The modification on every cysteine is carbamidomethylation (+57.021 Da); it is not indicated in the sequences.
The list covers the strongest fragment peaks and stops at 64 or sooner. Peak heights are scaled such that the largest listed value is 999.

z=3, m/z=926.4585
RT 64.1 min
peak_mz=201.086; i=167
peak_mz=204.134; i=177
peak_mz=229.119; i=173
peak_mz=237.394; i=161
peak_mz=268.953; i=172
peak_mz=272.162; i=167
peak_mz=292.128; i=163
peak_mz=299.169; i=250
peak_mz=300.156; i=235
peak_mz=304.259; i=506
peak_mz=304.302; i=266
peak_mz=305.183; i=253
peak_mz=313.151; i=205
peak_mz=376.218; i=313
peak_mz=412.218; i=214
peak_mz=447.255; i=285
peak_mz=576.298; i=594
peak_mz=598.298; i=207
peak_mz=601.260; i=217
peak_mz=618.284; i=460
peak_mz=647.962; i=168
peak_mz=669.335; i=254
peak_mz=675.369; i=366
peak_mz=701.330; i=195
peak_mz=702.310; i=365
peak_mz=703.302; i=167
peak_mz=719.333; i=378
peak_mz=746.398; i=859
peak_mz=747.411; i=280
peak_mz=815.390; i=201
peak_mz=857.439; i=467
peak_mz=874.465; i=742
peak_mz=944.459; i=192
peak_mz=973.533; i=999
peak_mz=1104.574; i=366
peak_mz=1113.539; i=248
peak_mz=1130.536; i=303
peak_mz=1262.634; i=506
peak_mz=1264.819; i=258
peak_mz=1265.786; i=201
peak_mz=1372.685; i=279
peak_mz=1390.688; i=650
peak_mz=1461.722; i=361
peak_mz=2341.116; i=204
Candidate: DALGNFTPSQVWAGAGTMVQAVEAATGK
Confidence: near certain, 99%
Error: +1.7 ppm; Intensity explained: 81%; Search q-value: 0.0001; Source protein: HAD hydrolase, family IIA protein (TGGT1_209870, S7VS14); Species: Toxoplasma gondii; Measured neutral mass: 2776.354 Da; Residues the ladder does not order: D1-L3, G4-F6, P8-V11, G14-A15, G16-T17, G27-K28
Matched peaks:
int EA	201.086
y2	204.134
int VE	229.119
a3	272.162
int VQA	299.169
b3	300.156
y3	305.183
int PSQ	313.151
y4	376.218
int PSQV	412.218
y5	447.255
y6	576.298
int PSQVW	598.298
b6-NH3	601.260
b6	618.284
int PSQVWA	669.335
y7	675.369
b7-H2O	701.330
b7-NH3	702.310
b7	719.333
y8	746.398
y17-H2O²⁺	815.390
y9-NH3	857.439
y9	874.465
y10	973.533
y11	1104.574
b11-NH3	1113.539
b11	1130.536
y13	1262.634
y15-H2O	1372.685
y15	1390.688
y16	1461.722

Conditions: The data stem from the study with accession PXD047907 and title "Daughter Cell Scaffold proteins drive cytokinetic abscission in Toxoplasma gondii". Material from Toxoplasma gondii GT1 was analysed. Recorded for this sample: material: tachyzoites. Digestion enzyme: trypsin. Recorded on Q Exactive.